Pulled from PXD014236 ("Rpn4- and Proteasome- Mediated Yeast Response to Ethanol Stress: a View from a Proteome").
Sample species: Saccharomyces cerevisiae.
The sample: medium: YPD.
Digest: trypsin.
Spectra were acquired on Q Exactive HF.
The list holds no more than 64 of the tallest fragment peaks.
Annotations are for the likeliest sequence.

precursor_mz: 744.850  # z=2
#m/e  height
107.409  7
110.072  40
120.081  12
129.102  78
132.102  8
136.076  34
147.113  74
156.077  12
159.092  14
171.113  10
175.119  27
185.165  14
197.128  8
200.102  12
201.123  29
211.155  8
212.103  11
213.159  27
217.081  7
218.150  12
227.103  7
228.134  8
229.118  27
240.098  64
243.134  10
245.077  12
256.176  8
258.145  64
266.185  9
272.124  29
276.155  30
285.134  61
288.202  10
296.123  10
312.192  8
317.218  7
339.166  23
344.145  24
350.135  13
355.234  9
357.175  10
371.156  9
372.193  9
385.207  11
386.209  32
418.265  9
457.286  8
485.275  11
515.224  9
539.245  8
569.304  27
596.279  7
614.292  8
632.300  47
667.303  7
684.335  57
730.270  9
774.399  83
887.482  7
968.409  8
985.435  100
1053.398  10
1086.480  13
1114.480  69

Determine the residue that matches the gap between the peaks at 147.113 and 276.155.
The step is 129.042; glutamate (E) has residue mass 129.043 and matches it.

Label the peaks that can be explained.
| m/z | ion |
|---|---|
| 147.113 | y1 |
| 276.155 | y2 |
| 256.176 | b2 |
| 569.304 | b5 |
| 684.335 | b6 |
| 985.435 | b8 |
| 1114.480 | b9 |
| 129.102 | y1-H2O |
| 258.145 | y2-H2O |
| 667.303 | b6-NH3 |
| 968.409 | b8-NH3 |
| 1086.480 | a9 |
| 344.145 | int. DEV |
| 730.270 | int. PTDDWD |
| 159.092 | W immonium |

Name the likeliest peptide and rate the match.
1. RVPTDDWDEVEK, confident

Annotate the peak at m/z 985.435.
m/z 985.435 corresponds to b8, i.e. the first 8 residues (RVPTDDWD), charge 1+.

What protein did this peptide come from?
ATP-dependent RNA helicase DBP5 (DBP5, P20449), residues 463 to 474.